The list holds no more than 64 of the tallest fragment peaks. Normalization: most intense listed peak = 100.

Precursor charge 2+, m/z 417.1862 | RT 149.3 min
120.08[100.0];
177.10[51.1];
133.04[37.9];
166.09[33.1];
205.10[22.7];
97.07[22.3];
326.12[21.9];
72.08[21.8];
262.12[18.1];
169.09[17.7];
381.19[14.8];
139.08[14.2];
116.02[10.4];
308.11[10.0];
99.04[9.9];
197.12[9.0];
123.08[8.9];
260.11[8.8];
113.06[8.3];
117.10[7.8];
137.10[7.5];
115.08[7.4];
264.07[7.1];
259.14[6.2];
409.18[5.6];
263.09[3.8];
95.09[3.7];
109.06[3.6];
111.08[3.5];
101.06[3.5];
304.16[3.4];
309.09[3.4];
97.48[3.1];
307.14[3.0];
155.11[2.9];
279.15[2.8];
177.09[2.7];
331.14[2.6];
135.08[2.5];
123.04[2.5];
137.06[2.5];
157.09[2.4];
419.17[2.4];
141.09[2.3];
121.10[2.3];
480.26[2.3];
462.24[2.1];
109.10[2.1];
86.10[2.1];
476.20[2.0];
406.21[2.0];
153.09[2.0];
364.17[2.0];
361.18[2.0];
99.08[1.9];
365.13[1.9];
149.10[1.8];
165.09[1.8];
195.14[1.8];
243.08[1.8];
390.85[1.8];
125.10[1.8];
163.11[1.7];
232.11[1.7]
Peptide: GFGFVC(+57.02)F - 0.90
Modifications: carbamidomethylation on C6 | Chemical formula: C41H52N8O9S | Calculated mass: 832.3578 Da | Error: +0.1 ppm | Explained intensity: 61% | Bonds covered: 5 of 6 | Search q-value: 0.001 | Observed mass: 832.358 Da | Peptide ends: one end was not made by the enzyme | Order not shown by the fragments: G1-F2
Peaks accounted for: 120.08 is imm F; 177.10 is a2+; 133.04 is imm C(cam); 166.09 is y1+; 205.10 is b2+; 326.12 is y2+; 72.08 is imm V; 262.12 is b3+; 381.19 is a4+; 308.11 is y2-H2O+; 260.11 is VC(+57.02) internal; 409.18 is b4+; 304.16 is GFV internal; 232.11 is VC(+57.02)-CO internal

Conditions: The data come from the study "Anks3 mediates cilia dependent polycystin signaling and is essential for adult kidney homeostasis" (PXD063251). Sample species: Mus musculus. The sample: strain: Pkd1 flox/flox; Pax8rtTA; TetOCre; material: primary kidney cell culture; extract: anti-Anks3 immunoprecipitate, 75 kDa gel band. Protein cleavage by trypsin. Instrument of acquisition: Q Exactive Plus.